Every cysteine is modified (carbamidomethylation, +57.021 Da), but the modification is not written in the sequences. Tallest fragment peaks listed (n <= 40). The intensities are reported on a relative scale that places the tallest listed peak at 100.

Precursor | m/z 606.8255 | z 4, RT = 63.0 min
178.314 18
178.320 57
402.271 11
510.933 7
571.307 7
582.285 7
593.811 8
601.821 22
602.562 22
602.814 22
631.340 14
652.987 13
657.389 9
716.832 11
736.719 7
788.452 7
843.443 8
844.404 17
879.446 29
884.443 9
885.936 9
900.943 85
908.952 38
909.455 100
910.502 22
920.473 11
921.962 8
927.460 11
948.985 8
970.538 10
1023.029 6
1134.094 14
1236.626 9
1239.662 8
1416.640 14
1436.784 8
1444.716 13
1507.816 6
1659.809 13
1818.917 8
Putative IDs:
1. ISQLISEEHGKTLEDAAGELKR	90%
Modifications: none; Molecular formula: C103H174N30O37; Calculated monoisotopic mass: 2423.2656 Da; Mass error: +3.0 ppm; Share of listed intensity explained: 23%; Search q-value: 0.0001; Precursor neutral mass: 2423.273 Da; Order not shown by the fragments: I1-S2, Q3-I5, S6-E7, E8-K11, T12-L13, D15-A16, E19-K21
Explained peaks:
y11++	601.821
z6	657.389
z8	843.443
z11++	593.811
z17++	927.460
z20+++	736.719
b13	1436.784
c7	788.452
c11	1239.662
c17++	920.473
c18++	948.985
c21++	1134.094
b11-H2O++	602.814
precursor-NH3++++	602.562

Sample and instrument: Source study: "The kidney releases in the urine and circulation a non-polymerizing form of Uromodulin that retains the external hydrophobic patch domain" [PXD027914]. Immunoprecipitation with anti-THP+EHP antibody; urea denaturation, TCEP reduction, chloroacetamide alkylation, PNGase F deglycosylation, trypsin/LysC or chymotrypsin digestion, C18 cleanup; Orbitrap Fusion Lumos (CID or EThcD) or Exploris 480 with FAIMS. enzyme=trypsin. The fragmentation method was EThcD.